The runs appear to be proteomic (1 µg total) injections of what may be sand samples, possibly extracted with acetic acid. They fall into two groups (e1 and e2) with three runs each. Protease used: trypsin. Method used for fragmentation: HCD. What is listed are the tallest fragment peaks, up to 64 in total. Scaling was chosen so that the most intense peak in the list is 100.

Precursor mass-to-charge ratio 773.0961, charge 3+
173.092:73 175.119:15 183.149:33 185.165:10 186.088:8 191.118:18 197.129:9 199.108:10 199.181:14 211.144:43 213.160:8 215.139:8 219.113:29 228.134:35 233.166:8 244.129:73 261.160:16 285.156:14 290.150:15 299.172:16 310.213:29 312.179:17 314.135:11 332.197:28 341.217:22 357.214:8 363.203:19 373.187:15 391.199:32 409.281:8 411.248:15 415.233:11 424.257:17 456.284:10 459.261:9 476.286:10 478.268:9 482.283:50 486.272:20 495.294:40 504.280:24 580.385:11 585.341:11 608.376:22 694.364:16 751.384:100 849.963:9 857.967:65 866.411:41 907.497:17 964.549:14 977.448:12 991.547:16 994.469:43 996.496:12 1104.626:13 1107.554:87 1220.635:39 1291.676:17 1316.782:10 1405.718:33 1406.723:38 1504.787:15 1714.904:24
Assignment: TAAFLVPLVNAILQDGPDAVHR (firm, 99%)
PTMs: none
Chemical formula: C105H169N29O30
Calculated mass: 2316.2590 Da
Mass error: +3.2 ppm
Intensity explained: 83%
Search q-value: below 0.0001
Neutral mass: 2316.266 Da
Residues the ladder does not order: T1-A2, P7-L8, P17-D18
Peak labels: 175.119 -> y1 +R, 312.179 -> y2 +H, 411.248 -> y3 +V, 482.283 -> y4 +A, 694.364 -> y6 +PD, 751.384 -> y7 +G, 866.411 -> y8 +D, 994.469 -> y9 +Q, 1107.554 -> y10 +L, 1220.635 -> y11 +I, 1291.676 -> y12 +A, 1405.718 -> y13 +N, 1504.787 -> y14 +V, 857.967 -> y16 2+ +PL, 907.497 -> y17 2+ +V, 173.092 -> b2 +TA, 244.129 -> b3 +A, 391.199 -> b4 +F, 504.280 -> b5 +L, 290.150 -> y5-H2O 2+, 977.448 -> y9-NH3, 373.187 -> b4-H2O, 486.272 -> b5-H2O, 585.341 -> b6-H2O, 363.203 -> a4, 476.286 -> a5, 183.149 -> PL-CO internal, 185.165 -> LV-CO internal, 186.088 -> NA internal, 191.118 -> AF-CO internal, 197.129 -> VP internal, 211.144 -> PL internal, 213.160 -> LV internal, 219.113 -> AF internal, 233.166 -> FL-CO internal, 261.160 -> FL internal, 285.156 -> VNA internal, 299.172 -> NAI internal, 310.213 -> LVP internal, 332.197 -> AFL internal, 409.281 -> VPLV internal, 424.257 -> PLVN internal, 495.294 -> PLVNA internal, 608.376 -> PLVNAI internal, 1406.723 -> y13 M+1